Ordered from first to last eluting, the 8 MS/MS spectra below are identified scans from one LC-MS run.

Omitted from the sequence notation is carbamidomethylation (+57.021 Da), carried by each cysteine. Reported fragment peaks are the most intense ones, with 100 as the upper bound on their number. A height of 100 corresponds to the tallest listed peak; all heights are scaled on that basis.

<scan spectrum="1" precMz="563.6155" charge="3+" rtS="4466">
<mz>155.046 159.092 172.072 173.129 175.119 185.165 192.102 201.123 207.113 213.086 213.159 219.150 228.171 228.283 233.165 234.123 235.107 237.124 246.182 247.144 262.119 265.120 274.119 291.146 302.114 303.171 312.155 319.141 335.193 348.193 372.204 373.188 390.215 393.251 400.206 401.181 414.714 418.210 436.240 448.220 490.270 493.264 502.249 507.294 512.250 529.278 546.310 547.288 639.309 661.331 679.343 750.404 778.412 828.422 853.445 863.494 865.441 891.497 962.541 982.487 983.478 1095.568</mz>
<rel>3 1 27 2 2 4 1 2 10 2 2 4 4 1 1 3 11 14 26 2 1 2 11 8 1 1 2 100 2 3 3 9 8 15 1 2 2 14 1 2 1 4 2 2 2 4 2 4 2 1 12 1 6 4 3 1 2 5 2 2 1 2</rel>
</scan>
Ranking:
#1 TYETVLETIHHMSK 0.90
Modifications: none | Molecular formula: C74H117N19O24S | Calculated monoisotopic mass: 1687.8240 Da | From protein: PCI domain-containing protein (101735320, A0A8R2G7Z2)
Peak assignments: 237.124 [a2], 265.120 [b2], 502.249 [y4], 639.309 [y5], 853.445 [y7], 982.487 [y8], 1095.568 [y9]
Probably co-isolated: YALVWGTSTK/2 at m/z 563.30, with 335.193 [y3], 348.193 [b3], 493.264 [y5], 679.343 [y6], 778.412 [y7], 891.497 [y8], 962.541 [y9]

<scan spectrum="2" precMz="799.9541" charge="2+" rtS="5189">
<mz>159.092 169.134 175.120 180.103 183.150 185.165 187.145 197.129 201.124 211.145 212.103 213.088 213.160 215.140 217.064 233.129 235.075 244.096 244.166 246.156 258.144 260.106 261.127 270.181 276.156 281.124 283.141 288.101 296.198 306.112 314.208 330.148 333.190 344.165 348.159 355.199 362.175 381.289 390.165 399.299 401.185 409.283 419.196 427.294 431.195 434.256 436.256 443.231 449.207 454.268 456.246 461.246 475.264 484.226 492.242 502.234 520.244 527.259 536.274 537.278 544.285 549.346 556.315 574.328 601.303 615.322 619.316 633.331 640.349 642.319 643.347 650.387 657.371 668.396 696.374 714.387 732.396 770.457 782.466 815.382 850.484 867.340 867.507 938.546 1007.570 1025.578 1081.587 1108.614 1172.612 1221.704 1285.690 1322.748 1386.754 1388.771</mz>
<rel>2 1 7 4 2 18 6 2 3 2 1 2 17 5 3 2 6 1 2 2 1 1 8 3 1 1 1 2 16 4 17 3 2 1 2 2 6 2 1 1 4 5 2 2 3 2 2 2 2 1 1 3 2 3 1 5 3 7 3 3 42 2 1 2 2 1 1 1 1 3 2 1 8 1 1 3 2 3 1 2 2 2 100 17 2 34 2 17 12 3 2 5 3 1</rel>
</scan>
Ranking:
#1 IVTLM[Oxidation]SAPIIPNSAR 0.99
Modifications: oxidation on M5 | Molecular formula: C70H123N19O21S | Calculated monoisotopic mass: 1597.8862 Da
Peak assignments: 175.120 [y1], 183.150 [int(PI-28)], 185.165 [a2], 187.145 [int(TL-28)], 197.129 [int(TL-18)], 201.124 [int(VT)], 211.145 [int(PI)], 212.103 [int(PN)], 213.160 [b2], 215.140 [int(TL)], 217.064 [int(M[Oxidation]S-18)], 235.075 [int(M[Oxidation]S)], 246.156 [y2], 261.127 [int(LM[Oxidation])], 288.101 [int(M[Oxidation]SA-18)], 296.198 [b3-18], 306.112 [int(M[Oxidation]SA)], 314.208 [b3], 330.148 [int(LM[Oxidation]S-18)], 333.190 [y3], 344.165 [int(TLM[Oxidation]-18)], 348.159 [int(LM[Oxidation]S)], 362.175 [int(TLM[Oxidation])], 399.299 [a4], 409.283 [b4-18], 419.196 [int(LM[Oxidation]SA)], 427.294 [b4], 434.256 [y8^2], 449.207 [int(TLM[Oxidation]S)], 461.246 [int(VTLM[Oxidation])], 527.259 [y5-17], 544.285 [y5], 556.315 [b5-18], 574.328 [b5], 640.349 [y6-17], 643.347 [y12^2], 657.371 [y6], 668.396 [b7-64], 714.387 [b7-18], 732.396 [b7], 770.457 [y7], 850.484 [y8-17], 867.507 [y8], 938.546 [y9], 1007.570 [y10-18], 1025.578 [y10], 1108.614 [y11-64], 1172.612 [y11], 1221.704 [y12-64], 1285.690 [y12], 1322.748 [y13-64], 1386.754 [y13]

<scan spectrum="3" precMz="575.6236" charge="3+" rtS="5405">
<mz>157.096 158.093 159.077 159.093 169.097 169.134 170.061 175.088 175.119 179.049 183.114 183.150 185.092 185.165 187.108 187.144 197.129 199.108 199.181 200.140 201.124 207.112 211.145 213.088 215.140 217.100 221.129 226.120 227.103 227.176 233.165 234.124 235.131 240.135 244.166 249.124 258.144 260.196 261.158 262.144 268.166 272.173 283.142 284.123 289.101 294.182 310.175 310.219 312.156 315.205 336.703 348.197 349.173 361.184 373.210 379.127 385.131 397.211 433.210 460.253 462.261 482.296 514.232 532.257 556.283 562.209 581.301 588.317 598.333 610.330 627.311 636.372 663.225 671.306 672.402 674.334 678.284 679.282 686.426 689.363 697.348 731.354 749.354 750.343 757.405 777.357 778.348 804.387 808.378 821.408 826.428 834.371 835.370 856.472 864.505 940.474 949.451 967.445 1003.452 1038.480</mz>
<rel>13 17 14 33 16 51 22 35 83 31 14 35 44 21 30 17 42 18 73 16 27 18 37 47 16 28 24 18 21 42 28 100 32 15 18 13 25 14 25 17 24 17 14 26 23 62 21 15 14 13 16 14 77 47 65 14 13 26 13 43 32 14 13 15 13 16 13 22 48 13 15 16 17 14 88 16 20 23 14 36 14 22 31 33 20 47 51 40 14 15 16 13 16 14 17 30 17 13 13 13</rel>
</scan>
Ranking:
#1 ILTFPDAYDTQVGER 0.99
Modifications: none | Molecular formula: C77H117N19O26 | Calculated monoisotopic mass: 1723.8417 Da
Peak assignments: 158.093 [y1-17], 175.119 [y1], 199.181 [a2], 227.176 [b2], 361.184 [y3], 460.253 [y4], 588.317 [y5], 689.363 [y6], 804.387 [y7], 967.445 [y8], 1038.480 [y9]

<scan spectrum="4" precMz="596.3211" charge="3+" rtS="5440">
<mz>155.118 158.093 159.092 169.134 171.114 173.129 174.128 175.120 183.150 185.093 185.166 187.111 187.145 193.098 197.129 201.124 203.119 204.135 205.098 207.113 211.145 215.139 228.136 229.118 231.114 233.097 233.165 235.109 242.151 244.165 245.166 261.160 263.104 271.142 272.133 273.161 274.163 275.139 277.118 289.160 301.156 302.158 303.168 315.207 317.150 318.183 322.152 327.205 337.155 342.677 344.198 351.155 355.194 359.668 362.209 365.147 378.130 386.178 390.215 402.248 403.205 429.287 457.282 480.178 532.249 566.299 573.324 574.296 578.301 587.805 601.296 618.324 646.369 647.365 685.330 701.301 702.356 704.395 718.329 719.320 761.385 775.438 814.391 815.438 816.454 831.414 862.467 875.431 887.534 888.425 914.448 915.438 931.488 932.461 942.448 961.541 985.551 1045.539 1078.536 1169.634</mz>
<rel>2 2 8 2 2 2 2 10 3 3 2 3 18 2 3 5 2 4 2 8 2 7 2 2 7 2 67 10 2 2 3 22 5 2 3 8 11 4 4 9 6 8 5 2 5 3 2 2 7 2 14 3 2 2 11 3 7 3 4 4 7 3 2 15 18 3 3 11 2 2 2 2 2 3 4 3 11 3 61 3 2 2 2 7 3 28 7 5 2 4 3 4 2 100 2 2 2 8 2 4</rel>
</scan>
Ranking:
#1 AYVGNLPSGIIQGDINR 0.90
Modifications: none | Molecular formula: C78H127N23O25 | Calculated monoisotopic mass: 1785.9373 Da | From protein: Eukaryotic translation initiation factor 4H (733087, Q0ZB75)
Peak assignments: 158.093 [y1-17], 175.120 [y1], 207.113 [a2], 235.109 [b2], 272.133 [y2-17], 289.160 [y2], 342.677 [y6-18^2], 402.248 [y3], 574.296 [y5], 601.296 [b6-17], 618.324 [b6], 685.330 [y6-17], 702.356 [y6], 815.438 [y7], 985.551 [y9], 1169.634 [y11]
Probably co-isolated: FITLWENNR/2 at m/z 596.81, with 261.160 [b2], 362.209 [b3], 403.205 [y3], 532.249 [y4], 718.329 [y5], 831.414 [y6], 932.461 [y7], 1045.539 [y8]

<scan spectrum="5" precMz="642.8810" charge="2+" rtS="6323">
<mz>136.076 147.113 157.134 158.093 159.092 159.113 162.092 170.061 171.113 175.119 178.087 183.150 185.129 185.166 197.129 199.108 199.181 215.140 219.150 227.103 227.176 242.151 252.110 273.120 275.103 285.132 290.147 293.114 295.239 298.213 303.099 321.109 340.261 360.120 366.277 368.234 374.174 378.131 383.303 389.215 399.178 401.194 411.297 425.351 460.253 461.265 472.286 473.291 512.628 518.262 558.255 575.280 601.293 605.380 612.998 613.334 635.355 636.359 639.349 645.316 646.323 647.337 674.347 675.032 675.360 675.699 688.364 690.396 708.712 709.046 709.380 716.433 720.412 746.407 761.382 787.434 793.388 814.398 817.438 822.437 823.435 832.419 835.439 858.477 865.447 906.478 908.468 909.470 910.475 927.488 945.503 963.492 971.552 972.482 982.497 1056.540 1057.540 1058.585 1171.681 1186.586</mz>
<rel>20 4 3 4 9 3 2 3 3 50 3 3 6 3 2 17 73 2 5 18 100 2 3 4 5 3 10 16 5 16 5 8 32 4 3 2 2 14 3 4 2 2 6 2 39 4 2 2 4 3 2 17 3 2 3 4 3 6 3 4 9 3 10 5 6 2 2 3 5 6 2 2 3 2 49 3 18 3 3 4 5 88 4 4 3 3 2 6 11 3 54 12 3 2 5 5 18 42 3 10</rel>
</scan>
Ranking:
#1 LLLLASVDGLDR 0.99
Modifications: none | Molecular formula: C57H101N15O18 | Calculated monoisotopic mass: 1283.7449 Da
Peak assignments: 157.134 [int(LA-28)], 158.093 [y1-17], 171.113 [int(GL)], 175.119 [y1], 185.129 [int(LA)], 199.181 [a2], 227.176 [b2], 273.120 [y2-17], 290.147 [y2], 298.213 [int(LLA)], 340.261 [b3], 411.297 [int(LLLA)], 460.253 [y4], 558.255 [y5-17], 575.280 [y5], 674.347 [y6], 761.382 [y7], 832.419 [y8], 927.488 [y9-18], 945.503 [y9], 1058.585 [y10], 1171.681 [y11]

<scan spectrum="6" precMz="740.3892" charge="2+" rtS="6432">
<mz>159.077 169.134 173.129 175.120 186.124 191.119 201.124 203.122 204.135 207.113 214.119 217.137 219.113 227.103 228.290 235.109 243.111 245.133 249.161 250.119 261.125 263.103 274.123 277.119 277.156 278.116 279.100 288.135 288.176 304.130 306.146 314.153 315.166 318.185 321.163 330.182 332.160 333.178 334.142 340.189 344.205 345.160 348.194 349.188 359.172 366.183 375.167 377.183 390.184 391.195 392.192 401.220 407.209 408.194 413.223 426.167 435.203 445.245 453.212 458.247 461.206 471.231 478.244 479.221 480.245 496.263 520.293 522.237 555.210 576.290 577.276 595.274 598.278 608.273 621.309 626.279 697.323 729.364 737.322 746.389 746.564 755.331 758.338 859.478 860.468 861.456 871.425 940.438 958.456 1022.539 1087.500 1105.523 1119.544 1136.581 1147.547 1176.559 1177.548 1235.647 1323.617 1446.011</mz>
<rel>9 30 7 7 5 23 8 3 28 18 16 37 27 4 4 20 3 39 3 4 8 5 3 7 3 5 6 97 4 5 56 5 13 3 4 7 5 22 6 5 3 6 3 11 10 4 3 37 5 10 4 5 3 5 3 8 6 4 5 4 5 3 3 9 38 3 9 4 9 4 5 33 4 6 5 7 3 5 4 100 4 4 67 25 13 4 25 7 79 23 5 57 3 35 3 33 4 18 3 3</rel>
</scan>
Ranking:
#1 LMVNYIPELMTR 0.99
Modifications: none | Molecular formula: C66H110N16O18S2 | Calculated monoisotopic mass: 1478.7625 Da | From protein: RRM domain-containing protein (A0A8R2R432)
Peak assignments: 175.120 [y1], 217.137 [a2], 245.133 [b2], 340.189 [int(IPE)], 344.205 [b3], 345.160 [int(MVN)], 390.184 [y3-17], 407.209 [y3], 458.247 [b4], 471.231 [int(PELM)], 520.293 [y4], 621.309 [b5], 729.364 [y6-17], 746.389 [y6], 859.478 [y7], 1022.539 [y8], 1136.581 [y9], 1235.647 [y10]
Probably co-isolated: ASFAFSIYDFEGK/2 at m/z 741.35, with 159.077 [b2], 204.135 [y2], 306.146 [b3], 333.178 [y3], 377.183 [b4], 480.245 [y4], 595.274 [y5], 758.338 [y6], 871.425 [y7], 958.456 [y8], 1105.523 [y9], 1176.559 [y10]

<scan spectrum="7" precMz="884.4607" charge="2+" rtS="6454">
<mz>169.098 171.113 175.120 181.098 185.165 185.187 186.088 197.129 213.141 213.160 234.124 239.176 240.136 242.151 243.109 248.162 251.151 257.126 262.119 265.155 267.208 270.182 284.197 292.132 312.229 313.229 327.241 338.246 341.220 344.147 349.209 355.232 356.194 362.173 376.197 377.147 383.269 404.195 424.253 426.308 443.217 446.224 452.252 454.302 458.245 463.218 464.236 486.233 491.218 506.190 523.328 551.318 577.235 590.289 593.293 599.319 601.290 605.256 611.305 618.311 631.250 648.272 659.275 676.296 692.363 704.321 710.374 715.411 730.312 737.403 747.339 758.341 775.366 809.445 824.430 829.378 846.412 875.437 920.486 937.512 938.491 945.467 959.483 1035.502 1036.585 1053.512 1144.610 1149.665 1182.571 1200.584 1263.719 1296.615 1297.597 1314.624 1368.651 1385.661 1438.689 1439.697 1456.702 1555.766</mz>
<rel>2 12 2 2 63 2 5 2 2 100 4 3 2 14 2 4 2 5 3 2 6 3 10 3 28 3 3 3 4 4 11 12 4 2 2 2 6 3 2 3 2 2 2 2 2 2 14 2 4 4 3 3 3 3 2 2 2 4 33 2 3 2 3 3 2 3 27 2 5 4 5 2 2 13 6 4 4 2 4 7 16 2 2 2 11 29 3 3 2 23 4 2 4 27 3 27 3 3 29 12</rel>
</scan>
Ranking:
#1 VLVAANFDEVVFDTTK 0.99
Modifications: none | Molecular formula: C81H126N18O26 | Calculated monoisotopic mass: 1766.9091 Da
Peak assignments: 171.113 [int(VA)], 185.165 [a2], 186.088 [int(AN)], 213.160 [b2], 234.124 [int(NF-28)], 242.151 [int(VAA)], 248.162 [y2], 257.126 [int(AAN)], 262.119 [int(NF)], 284.197 [int(LVA)], 312.229 [b3], 344.147 [int(DEV)], 349.209 [y3], 355.232 [int(LVAA)], 356.194 [int(VAAN)], 362.173 [int(VFD)], 377.147 [int(NFD)], 383.269 [b4], 404.195 [int(AANF)], 426.308 [a5], 443.217 [int(DEVV)], 446.224 [y4-18], 454.302 [b5], 463.218 [int(VFDT)], 464.236 [y4], 491.218 [int(FDEV)], 506.190 [int(NFDE)], 551.318 [b6-17], 593.293 [y5-18], 611.305 [y5], 692.363 [y6-18], 710.374 [y6], 715.411 [b7], 809.445 [y7], 938.491 [y8], 959.483 [b9], 1035.502 [y9-18], 1053.512 [y9], 1182.571 [y10-18], 1200.584 [y10], 1296.615 [y11-18], 1297.597 [y11-17], 1314.624 [y11], 1385.661 [y12], 1438.689 [y13-18], 1439.697 [y13-18+i], 1456.702 [y13], 1555.766 [y14]
Probably co-isolated: VLYQNIVLSGGSTLFR/2 at m/z 884.00, with 175.120 [y1], 824.430 [y8], 937.512 [y9], 1036.585 [y10], 1149.665 [y11]

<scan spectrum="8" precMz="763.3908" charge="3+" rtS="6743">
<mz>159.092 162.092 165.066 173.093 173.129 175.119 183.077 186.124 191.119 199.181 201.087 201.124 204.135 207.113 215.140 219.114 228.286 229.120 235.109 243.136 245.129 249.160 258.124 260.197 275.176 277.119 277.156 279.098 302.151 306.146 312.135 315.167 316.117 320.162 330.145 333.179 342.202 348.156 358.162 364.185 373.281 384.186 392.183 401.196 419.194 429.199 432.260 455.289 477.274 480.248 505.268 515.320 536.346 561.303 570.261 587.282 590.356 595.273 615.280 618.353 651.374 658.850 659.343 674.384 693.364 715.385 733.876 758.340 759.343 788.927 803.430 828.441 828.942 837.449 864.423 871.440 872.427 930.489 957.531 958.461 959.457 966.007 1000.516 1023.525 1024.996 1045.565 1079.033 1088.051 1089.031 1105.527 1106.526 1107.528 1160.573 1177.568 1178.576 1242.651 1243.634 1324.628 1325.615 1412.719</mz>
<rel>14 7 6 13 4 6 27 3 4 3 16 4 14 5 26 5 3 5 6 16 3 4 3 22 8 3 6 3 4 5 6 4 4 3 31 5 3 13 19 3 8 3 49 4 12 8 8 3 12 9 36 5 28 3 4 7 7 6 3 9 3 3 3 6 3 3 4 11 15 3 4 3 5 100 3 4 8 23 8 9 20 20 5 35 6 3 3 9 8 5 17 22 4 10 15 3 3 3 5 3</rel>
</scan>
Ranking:
#1 LEDAWPFIRDEIEIEIGSR 0.99
Modifications: none | Molecular formula: C103H158N26O33 | Calculated monoisotopic mass: 2287.1485 Da | From protein: Uncharacterized protein (101736728, A0A8R1WNA2)
Peak assignments: 159.092 [W immonium], 175.119 [y1], 215.140 [a2], 243.136 [b2], 245.129 [y2-17], 302.151 [y3-17], 316.117 [int(EDA)], 358.162 [b3], 429.199 [b4], 432.260 [y4], 561.303 [y5], 587.282 [a5], 615.280 [b5], 658.850 [y11^2], 674.384 [y6], 715.385 [y12^2], 788.927 [y13^2], 803.430 [y7], 828.441 [y14-18^2], 828.942 [y14-17^2], 837.449 [y14^2], 864.423 [b14^2], 930.489 [y15^2], 966.007 [y16^2], 1023.525 [y17^2], 1045.565 [y9], 1079.033 [y18-18^2], 1088.051 [y18^2], 1160.573 [y10], 1243.634 [b10], 1412.719 [y12-17]

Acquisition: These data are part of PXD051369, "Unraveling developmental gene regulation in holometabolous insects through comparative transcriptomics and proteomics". The sample originates from Bombyx mori. Experimental condition: material: whole animal; time: pupa, day 3 post-pupation; stage: pupa. Proteolysis was carried out with trypsin. Run on Orbitrap Exploris 480, fragmented with HCD.